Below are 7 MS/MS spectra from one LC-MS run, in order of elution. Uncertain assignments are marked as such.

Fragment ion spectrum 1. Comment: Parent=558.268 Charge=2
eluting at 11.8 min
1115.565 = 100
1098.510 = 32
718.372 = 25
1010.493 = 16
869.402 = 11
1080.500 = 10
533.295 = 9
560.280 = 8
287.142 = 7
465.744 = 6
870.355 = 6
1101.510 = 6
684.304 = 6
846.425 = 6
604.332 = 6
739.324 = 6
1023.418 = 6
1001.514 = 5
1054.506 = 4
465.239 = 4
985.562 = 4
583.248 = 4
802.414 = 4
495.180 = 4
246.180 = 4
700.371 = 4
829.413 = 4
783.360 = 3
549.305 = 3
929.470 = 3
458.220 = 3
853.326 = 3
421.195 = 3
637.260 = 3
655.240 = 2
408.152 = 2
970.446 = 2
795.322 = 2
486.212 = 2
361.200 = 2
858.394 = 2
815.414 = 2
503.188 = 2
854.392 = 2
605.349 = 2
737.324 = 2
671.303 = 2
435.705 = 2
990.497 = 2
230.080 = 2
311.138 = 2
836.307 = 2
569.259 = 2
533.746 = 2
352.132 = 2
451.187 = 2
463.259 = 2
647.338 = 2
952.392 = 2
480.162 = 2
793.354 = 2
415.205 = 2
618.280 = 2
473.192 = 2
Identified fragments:
y2 +VK 246.180
y5 +ATD 533.295
y6 +A 604.332
y7 +N 718.372
y8 +Q 846.425
y9 +T(-h2o) 929.470
y9++ 465.239
b6 583.248
b9 +ATD 870.355
y7-H2O 700.371
y8-NH3 829.413
y8-NH3++ 415.205
b5-NH3 495.180
b7-NH3 637.260
b8-H2O 737.324
b9-NH3 853.326
b10-NH3 952.392
Shortlist: {"DAT(-h2o)QNAATDVK": "good"}
PTMs: dehydration on T3; Formula: C45H74N14O19; Calculated mass: 1114.5255 Da; Backbone bonds with an ion: 6 of 10; Organism: Flavobacterium johnsoniae; Precursor neutral mass: 1114.521 Da

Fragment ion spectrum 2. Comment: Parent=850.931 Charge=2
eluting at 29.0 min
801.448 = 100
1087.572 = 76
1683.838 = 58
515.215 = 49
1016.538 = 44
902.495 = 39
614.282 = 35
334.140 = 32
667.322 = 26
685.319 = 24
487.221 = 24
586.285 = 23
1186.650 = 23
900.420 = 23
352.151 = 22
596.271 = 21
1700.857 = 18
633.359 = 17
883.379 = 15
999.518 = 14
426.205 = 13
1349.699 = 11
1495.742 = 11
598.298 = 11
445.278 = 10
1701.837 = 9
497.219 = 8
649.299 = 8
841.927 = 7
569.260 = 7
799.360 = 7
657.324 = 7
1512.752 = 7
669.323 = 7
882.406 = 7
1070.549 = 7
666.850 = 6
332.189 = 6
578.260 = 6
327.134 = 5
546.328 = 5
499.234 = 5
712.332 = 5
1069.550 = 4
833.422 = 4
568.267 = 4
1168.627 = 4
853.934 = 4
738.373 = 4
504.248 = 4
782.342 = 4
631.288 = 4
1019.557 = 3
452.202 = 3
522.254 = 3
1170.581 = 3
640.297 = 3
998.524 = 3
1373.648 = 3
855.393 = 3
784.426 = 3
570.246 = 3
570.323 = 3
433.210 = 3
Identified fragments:
y3 +QGK 332.189
y4 +L 445.278
y5 +T 546.328
y6 +S 633.359
y8 +PA 801.448
y9 +T 902.495
y10 +N 1016.538
y11 +A 1087.572
y12 +V 1186.650
y13 +Y 1349.699
y14 +Y 1512.752
b3 +STY 352.151
b4 +Y 515.215
b5 +V 614.282
b6 +A 685.319
b7 +N 799.360
b8 +T 900.420
y8-NH3 784.426
y10-H2O 998.524
y10-NH3 999.518
y11-H2O 1069.550
y11-NH3 1070.549
y12-H2O 1168.627
y13-NH3++ 666.850
y14-NH3 1495.742
b3-H2O 334.140
b5-H2O 596.271
b7-NH3 782.342
b8-H2O 882.406
b8-NH3 883.379
a4 487.221
a5 586.285
a6 657.324
precursor-H2O++ 841.927
precursor 1700.857
internal-YY 327.134
internal-YYV 426.205
Shortlist: {"STYYVANTPASTLQGK": "firm"}
PTMs: none; Formula: C75H117N19O26; Calculated mass: 1699.8417 Da; Backbone bonds with an ion: 11 of 15; Organism: Flavobacterium johnsoniae; Precursor neutral mass: 1699.847 Da

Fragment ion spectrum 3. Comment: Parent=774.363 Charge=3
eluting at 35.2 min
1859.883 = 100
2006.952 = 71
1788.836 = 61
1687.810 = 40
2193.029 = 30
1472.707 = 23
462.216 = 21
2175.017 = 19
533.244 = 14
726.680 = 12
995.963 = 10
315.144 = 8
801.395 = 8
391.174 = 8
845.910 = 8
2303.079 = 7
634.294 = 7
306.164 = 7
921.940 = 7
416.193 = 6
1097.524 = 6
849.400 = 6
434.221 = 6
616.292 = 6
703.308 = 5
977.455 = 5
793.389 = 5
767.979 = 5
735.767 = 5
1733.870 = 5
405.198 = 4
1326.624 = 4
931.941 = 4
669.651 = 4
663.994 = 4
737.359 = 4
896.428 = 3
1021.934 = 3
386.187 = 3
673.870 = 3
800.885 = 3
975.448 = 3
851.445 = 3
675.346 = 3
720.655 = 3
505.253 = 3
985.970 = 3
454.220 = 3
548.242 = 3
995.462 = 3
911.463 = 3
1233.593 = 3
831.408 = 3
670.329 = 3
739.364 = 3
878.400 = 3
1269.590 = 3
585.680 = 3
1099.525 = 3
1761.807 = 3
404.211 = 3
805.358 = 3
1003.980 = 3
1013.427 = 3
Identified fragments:
y12 1472.707
y13++ +Q 800.885
y14 +S 1687.810
y15 +T 1788.836
y17 +FA 2006.952
y17++ 1003.980
y17+++ 669.651
y18 +W 2193.029
b3 +GAW 315.144
b4 +F 462.216
b5 +A 533.244
b6 +T 634.294
b8 +SQ 849.400
b16 1859.883
b19 +ADE 2175.017
y7-H2O 831.408
y17-NH3++ 995.462
b6-H2O 616.292
b7-H2O 703.308
b16-NH3++ 921.940
a4 434.221
Shortlist: {"GAWFATSQFGYQQTK(cam)TADEK": "speculative", "GAWFATSQFGYQQTKTADEK(cam)": "speculative", "GAWFATSQFGYQQTKTADE(cam)K": "speculative", "GAWFATSQFGYQQTKTAD(cam)EK": "speculative"}
The doubt is over which residue is modified.
Precursor neutral mass: 2320.067 Da

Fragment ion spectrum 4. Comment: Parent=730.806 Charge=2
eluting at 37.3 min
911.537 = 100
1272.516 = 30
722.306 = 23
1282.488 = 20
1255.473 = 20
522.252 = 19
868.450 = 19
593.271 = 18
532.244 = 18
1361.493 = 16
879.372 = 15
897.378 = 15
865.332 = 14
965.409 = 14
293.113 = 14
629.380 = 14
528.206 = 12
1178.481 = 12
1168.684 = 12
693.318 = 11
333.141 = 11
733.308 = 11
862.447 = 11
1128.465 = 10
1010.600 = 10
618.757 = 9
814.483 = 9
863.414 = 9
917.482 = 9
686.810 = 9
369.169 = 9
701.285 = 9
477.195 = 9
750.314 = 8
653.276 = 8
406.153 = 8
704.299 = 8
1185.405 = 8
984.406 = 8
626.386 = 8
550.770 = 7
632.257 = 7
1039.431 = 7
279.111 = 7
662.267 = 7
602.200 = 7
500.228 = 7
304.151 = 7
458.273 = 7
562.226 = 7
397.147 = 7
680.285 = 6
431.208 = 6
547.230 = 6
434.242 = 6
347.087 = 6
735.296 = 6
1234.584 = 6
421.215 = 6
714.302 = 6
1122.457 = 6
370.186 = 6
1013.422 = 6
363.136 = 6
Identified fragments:
y3 +QHF 431.208
y7 897.378
y8 +S 984.406
y10 +SG 1128.465
y12 +SG 1272.516
y13++ +S 680.285
b4 333.141
b6 +SG 477.195
y7-H2O 879.372
b9-H2O 750.314
precursor-NH3++ 722.306
Shortlist: {"TSSGSGSGFFDQHF": "fair"}
Precursor neutral mass: 1459.597 Da

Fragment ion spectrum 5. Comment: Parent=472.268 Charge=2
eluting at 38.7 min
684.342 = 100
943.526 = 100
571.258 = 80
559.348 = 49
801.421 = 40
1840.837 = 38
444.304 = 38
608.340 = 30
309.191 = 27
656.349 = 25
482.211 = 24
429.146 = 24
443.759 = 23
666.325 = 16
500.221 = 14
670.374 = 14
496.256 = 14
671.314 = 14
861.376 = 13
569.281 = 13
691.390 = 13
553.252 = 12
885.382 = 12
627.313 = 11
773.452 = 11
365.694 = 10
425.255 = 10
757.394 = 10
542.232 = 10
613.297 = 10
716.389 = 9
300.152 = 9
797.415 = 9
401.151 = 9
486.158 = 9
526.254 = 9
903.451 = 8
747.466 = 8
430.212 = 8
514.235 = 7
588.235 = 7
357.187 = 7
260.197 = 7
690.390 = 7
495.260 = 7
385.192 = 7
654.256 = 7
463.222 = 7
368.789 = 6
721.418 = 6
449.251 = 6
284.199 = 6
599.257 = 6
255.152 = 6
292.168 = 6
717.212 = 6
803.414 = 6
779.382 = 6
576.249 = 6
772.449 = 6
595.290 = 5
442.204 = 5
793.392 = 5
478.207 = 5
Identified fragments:
y2 +IK 260.197
y5 +DAL 559.348
y6 +M 690.390
y8++ +LT(-h2o) 443.759
b4 385.192
b5 +D 500.221
b6 +A 571.258
b7 +L 684.342
b5-H2O 482.211
b6-H2O 553.252
b7-H2O 666.325
a7 656.349
internal-T(-h2o)MDA 401.151
Shortlist: {"GLT(-h2o)MDALIK": "good"}
PTMs: dehydration on T3; Formula: C42H74N10O12S; Calculated mass: 942.5208 Da; Backbone bonds with an ion: 6 of 8; Precursor neutral mass: 942.521 Da

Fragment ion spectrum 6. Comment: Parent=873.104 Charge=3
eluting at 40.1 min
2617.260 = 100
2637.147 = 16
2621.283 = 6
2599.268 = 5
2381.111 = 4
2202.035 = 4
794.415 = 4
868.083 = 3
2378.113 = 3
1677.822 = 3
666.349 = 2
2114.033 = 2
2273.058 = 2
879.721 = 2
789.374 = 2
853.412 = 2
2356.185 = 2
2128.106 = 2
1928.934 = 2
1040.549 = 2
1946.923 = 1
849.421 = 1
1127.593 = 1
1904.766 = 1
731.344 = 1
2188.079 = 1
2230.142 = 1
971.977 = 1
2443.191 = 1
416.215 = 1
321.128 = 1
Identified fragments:
y5 666.349
y6 +Q 794.415
y8 +FV 1040.549
y9 +S 1127.593
y18 2128.106
y20 +N(deam)I 2356.185
b14++ 789.374
b21 2443.191
Shortlist: {"FNN(deam)IQNDKLATTESFVQNYTIR": "speculative", "FNNIQN(deam)DKLATTESFVQNYTIR": "speculative", "FN(deam)NIQNDKLATTESFVQNYTIR": "speculative", "FNNIQ(deam)NDKLATTESFVQNYTIR": "speculative"}
The doubt is over which residue is modified.
Precursor neutral mass: 2616.290 Da

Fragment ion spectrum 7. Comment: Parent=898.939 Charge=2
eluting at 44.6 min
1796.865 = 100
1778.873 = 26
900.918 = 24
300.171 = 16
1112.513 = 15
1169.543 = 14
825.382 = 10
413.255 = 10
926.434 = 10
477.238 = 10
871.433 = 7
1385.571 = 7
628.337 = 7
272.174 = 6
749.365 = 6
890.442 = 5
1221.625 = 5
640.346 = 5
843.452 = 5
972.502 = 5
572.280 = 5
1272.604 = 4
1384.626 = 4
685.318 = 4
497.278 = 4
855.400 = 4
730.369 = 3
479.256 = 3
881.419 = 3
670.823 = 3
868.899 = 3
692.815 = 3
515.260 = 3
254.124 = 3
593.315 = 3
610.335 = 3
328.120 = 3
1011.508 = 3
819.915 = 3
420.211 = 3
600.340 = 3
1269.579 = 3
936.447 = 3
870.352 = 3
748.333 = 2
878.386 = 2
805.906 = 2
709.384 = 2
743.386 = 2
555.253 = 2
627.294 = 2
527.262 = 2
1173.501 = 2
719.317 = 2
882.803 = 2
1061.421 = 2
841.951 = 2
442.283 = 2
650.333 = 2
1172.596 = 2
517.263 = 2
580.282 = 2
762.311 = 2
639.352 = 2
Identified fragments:
y5 477.238
y9 825.382
y10 +T 926.434
y11 +W 1112.513
y12 +G 1169.543
y14 +NT 1384.626
y14++ 692.815
y15++ +I 749.365
y16++ +L 805.906
b2 +WL 300.171
b3 +I 413.255
b5 +NT 628.337
b7 +GW 871.433
b8 +T 972.502
b5-H2O 610.335
b9-H2O 1011.508
a2 272.174
a7 843.452
precursor-NH3++ 890.442
precursor 1796.865
Shortlist: {"WLINTGWTGGAYGTGSR": "firm"}
PTMs: none; Formula: C81H117N23O24; Calculated mass: 1795.8642 Da; Backbone bonds with an ion: 8 of 16; Organism: Flavobacterium johnsoniae; Precursor neutral mass: 1795.863 Da; Termini: one end was not made by the enzyme

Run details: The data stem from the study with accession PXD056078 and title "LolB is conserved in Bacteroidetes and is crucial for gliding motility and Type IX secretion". Taxon: Flavobacterium johnsoniae. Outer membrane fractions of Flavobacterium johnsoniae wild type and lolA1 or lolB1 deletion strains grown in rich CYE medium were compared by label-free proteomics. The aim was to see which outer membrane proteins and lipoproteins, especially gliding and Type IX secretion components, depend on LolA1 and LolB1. Protease: trypsin. Instrument for these spectra: timsTOF Pro.